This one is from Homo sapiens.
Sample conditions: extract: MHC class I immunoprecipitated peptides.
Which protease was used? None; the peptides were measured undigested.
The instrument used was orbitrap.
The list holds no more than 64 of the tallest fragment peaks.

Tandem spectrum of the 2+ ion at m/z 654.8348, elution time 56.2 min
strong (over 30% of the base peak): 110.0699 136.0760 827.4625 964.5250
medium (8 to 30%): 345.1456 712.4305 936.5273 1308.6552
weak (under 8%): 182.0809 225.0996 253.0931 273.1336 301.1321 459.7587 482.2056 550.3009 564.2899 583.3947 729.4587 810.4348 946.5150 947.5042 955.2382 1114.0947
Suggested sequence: RILTVEDHYY (0.99)
PTMs: none
Calculated mass: 1307.6510 Da
Mass error: +3.1 ppm
Source protein: Transketolase (TKT, P29401)
Order not fixed by the main ion series: R1-V5
Ion assignments: 182.0809 y1 +Y, 345.1456 y2 +Y, 482.2056 y3 +H, 583.3947 b5, 712.4305 b6 +E, 827.4625 b7 +D, 964.5250 b8 +H, 564.2899 b9^2 +Y, 810.4348 b7-NH3, 946.5150 b8-H2O, 947.5042 b8-NH3, 936.5273 a8, 1308.6552 precursor, 225.0996 int DH-CO, 253.0931 int DH, 273.1336 int HY-CO, 301.1321 int HY, 110.0699 immonium H, 136.0760 immonium Y